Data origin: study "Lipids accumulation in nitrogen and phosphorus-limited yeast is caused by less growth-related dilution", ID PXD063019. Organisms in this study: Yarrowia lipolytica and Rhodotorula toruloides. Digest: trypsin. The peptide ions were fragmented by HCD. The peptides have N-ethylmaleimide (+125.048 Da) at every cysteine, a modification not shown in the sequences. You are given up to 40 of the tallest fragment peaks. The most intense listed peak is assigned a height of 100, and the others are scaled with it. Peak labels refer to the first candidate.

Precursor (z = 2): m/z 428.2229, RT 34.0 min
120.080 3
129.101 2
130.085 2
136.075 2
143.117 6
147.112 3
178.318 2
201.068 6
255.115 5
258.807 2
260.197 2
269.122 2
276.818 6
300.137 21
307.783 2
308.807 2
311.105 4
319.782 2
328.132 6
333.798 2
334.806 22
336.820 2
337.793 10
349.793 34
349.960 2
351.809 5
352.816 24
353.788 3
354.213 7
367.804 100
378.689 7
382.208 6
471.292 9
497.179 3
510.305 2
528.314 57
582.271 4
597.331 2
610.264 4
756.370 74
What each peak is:
147.11	y1
260.20	y2
471.29	y5
528.31	y6
756.37	y7
378.69	y7^2
328.13	b2
129.10	y1-18
130.09	y1-17
300.14	a2
269.12	int. GPGG
Peptide: VCGPGGIK
Reliability: almost certain, 99%
Monoisotopic mass: 854.4320 Da
Precursor mass error: -0.9 ppm
Share of listed intensity explained: 40%
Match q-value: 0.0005
Order not fixed by the main ion series: P4-G6